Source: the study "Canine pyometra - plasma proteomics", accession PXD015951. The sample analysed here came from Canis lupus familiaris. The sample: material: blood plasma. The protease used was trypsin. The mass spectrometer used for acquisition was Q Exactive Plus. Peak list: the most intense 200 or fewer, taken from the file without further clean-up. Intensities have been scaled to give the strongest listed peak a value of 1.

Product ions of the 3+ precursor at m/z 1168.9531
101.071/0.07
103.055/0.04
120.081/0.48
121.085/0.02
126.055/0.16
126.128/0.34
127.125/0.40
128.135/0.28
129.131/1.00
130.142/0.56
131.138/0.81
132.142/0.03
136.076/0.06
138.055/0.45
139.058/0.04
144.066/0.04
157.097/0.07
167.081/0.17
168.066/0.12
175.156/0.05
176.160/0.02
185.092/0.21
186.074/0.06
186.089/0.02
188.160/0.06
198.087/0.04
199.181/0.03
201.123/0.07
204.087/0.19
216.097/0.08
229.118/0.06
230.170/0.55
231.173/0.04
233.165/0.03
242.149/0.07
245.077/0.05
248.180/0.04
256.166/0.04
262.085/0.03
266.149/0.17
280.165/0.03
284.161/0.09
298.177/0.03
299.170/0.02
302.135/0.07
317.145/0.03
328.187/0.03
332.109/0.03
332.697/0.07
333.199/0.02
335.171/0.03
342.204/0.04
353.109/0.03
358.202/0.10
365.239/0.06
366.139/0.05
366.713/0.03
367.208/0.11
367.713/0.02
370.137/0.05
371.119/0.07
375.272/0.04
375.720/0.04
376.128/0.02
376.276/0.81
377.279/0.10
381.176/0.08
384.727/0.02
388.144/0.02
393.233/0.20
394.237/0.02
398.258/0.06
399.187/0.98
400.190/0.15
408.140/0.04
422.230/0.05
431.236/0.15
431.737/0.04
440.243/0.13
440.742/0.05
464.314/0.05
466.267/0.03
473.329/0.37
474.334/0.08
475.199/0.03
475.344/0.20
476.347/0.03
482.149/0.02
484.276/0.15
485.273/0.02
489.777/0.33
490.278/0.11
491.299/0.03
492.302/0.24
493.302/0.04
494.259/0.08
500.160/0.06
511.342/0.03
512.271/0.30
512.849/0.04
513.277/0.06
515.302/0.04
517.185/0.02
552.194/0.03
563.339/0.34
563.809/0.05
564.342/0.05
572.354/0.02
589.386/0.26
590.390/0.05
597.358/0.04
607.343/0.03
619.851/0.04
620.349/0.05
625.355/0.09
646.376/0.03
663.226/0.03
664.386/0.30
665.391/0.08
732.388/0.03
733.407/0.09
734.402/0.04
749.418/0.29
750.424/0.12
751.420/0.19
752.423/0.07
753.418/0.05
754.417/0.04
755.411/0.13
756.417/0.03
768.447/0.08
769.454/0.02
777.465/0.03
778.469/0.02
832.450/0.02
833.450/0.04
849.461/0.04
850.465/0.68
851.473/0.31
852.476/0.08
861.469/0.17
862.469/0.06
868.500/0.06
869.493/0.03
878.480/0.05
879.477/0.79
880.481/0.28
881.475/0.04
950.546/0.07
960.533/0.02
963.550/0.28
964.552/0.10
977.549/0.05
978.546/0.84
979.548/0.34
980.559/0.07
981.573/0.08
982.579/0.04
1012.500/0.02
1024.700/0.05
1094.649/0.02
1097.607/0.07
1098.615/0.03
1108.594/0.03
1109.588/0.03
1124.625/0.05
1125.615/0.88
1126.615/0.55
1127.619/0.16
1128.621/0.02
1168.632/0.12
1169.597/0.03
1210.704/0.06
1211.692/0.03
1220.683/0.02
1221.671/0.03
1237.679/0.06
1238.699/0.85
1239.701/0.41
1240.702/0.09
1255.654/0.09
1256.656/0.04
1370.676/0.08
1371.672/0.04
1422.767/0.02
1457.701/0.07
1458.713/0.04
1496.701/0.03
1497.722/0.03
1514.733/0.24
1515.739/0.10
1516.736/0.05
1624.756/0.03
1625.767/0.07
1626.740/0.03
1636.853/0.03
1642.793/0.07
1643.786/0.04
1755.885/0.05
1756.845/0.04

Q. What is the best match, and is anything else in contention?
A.
1) (tmt)-YVATSQVFLPSVDIIQGSDEYITC(cam)NVK(tmt) | 99%

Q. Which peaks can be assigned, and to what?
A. 129.131 tag reporter, 399.187 PSVD internal, 1125.615 b8, 1238.699 b9, 978.546 b7, 131.138 tag reporter, 376.276 y1, 879.477 b6, 850.465 y5, 130.142 tag reporter, 230.170 tag ion, 1126.615 b8 M+1, 120.081 imm. F, 1239.701 b9 M+1, 127.125 tag reporter, 563.339 b3, 979.548 b7 M+1, 126.128 tag reporter, 851.473 y5 M+1, 512.271 PSVDI internal, 664.386 b4, 749.418 y4, 880.481 b6 M+1, 963.550 y6, 128.135 tag reporter, 589.386 y3, 492.302 b2, 1514.733 y11, 185.092 PS internal, 475.344 y2, 393.233 b1, 751.420 b5, 266.149 PSV-H2O internal, 167.081 PS-H2O internal, 861.469 b6-H2O, 1127.619 b8 M+2, 400.190 PSVD internal M+1, 750.424 y4 M+1, 964.552 y6 M+1, 1515.739 y11 M+1, 377.279 y1 M+1, 625.355 PSVDII internal, 1255.654 y8, 1240.702 b9 M+2, 284.161 PSV internal, 733.407 b5-H2O, 216.097 SQ internal, 665.391 b4 M+1, 852.476 y5 M+2, 1370.676 y9, 101.071 imm. Q, 1457.701 y10, 157.097 PS-CO internal, 201.123 DI-CO internal, 950.546 a7, 980.559 b7 M+2, 242.149 IQ internal, 302.135 SVD internal, 1642.793 y12, 1625.767 y12-NH3, 752.423 b5 M+1, 513.277 PSVDI internal M+1, 1210.704 a9, 365.239 a1, 862.469 b6-H2O M+1, 229.118 DI internal, 136.076 imm. Y, 564.342 b3 M+1, 563.809 y7++, 1755.885 y13, 245.077 DE internal, 590.390 y3 M+1, 1516.736 y11 M+2, 342.204 DII internal, 1256.656 y8 M+1, 493.302 b2 M+1, 198.087 SQ-H2O internal, 1643.786 y12 M+1, 231.173 tag ion M+1, 408.140 DEY internal, 1371.672 y9 M+1, 1458.713 y10 M+1, 262.085 TC(cam) internal, 332.109 SDE internal, 646.376 b4-H2O, 328.187 VDI internal, 476.347 y2 M+1, 132.142 tag reporter M+1, 732.388 y4-NH3, 298.177 LPS internal, 1108.594 b8-NH3, 317.145 TSQ internal, 1109.588 b8-NH3 M+1, 475.199 TC(cam)NV internal, 280.165 LPS-H2O internal, 1221.671 b9-NH3, 1128.621 b8 M+3, 388.144 QGSD internal, 121.085 imm. F M+1, 394.237 b1 M+1, 960.533 b7-H2O, 376.128 TC(cam)N internal, 1220.683 b9-H2O, 299.170 IQG internal, 832.450 y5-H2O

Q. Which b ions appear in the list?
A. b1, b2, b3, b4, b5, b6, b7, b8 and b9.

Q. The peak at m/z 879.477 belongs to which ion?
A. At m/z 879.477 the ion is b6, which denotes the first 6 residues (YVATSQ), charge 1+.

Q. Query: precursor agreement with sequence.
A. Theoretical m/z 1168.9494; mass error +3.2 ppm.

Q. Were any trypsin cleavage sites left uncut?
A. None were missed.